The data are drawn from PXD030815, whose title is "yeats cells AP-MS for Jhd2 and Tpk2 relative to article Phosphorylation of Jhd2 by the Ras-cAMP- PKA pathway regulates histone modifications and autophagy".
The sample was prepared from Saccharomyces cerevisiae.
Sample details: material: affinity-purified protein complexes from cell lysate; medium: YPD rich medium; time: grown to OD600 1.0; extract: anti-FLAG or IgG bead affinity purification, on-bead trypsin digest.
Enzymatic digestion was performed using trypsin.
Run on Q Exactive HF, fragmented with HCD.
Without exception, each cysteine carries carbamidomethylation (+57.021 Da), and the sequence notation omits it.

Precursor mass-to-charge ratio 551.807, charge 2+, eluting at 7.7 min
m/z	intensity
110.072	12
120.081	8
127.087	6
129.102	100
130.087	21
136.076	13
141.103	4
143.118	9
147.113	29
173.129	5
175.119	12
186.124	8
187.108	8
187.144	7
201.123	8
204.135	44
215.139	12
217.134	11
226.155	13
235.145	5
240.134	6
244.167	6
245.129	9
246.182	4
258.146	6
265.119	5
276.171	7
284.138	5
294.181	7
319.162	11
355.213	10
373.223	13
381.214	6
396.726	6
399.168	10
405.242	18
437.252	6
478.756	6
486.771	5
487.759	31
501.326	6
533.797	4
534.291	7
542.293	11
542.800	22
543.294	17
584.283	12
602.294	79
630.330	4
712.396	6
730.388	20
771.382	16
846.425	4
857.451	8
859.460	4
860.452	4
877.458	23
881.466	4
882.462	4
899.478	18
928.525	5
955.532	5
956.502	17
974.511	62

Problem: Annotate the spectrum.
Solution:
147.113	y1
204.135	y2
319.162	y3
602.294	y5
730.388	y6
877.458	y7
974.511	y8
487.759	y8++
226.155	b2
373.223	b3
899.478	b7
956.502	b8
478.756	b8++
129.102	y1-H2O
130.087	y1-NH3
186.124	y2-H2O
187.108	y2-NH3
584.283	y5-H2O
355.213	b3-H2O
881.466	b7-H2O
542.800	parent-H2O++
543.294	parent-NH3++
217.134	internal PF-CO
245.129	internal PF
276.171	internal FK
284.138	internal PW
399.168	internal PWD
771.382	internal PFKPWD
120.081	immonium F
882.462	b7-H2O iso1

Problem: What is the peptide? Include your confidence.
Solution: KPFKPWDGK 99%

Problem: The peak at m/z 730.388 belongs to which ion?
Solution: Assignment for m/z 730.388: y6, i.e. the last 6 residues (KPWDGK), charge 1+.

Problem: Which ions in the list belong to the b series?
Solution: b2, b3, b7 and b8.

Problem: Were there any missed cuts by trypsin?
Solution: No missed sites.